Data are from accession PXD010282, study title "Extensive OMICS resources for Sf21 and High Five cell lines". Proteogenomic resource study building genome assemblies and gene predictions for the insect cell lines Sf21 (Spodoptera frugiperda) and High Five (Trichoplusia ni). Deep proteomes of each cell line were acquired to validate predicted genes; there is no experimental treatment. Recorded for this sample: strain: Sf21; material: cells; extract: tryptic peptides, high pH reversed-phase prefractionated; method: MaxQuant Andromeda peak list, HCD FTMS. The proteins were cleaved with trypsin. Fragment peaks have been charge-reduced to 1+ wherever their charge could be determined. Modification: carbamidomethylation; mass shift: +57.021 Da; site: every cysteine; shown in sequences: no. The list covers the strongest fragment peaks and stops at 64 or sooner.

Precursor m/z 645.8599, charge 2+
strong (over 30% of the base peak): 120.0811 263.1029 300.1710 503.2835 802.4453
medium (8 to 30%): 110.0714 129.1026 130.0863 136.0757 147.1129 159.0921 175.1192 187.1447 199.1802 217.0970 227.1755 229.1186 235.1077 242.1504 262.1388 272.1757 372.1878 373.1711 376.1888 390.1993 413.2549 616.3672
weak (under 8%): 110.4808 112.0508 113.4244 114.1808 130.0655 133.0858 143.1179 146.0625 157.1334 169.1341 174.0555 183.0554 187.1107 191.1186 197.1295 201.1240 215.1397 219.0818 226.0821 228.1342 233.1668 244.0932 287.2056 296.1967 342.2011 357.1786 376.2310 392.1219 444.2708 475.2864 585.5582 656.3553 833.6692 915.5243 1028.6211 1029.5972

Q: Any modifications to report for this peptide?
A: Nope.

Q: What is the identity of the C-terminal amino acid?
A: K, lysine.

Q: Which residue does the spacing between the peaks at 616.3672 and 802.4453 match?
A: Difference 186.0781, in line with tryptophan (W) (residue mass 186.0793).

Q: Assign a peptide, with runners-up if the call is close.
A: FDLLWLIQDK (confidence 99%)

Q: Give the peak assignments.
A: 120.0811 [F immonium] | 129.1026 [y1-18] | 130.0863 [y1-17] | 147.1129 [y1] | 159.0921 [W immonium] | 199.1802 [internal LL-28] | 201.1240 [internal DL-28] | 227.1755 [internal LL] | 229.1186 [internal DL] | 235.1077 [a2] | 242.1504 [internal IQ] | 244.0932 [internal QD] | 262.1388 [y2] | 263.1029 [b2] | 300.1710 [y5-17(2+)] | 342.2011 [internal DLL] | 357.1786 [internal IQD] | 372.1878 [y3-18] | 373.1711 [y3-17] | 376.1888 [b3] | 390.1993 [y3] | 413.2549 [internal LLW] | 503.2835 [y4] | 616.3672 [y5] | 802.4453 [y6] | 915.5243 [y7] | 1028.6211 [y8]

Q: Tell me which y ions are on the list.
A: y1, y2, y3, y4, y5, y6, y7 and y8.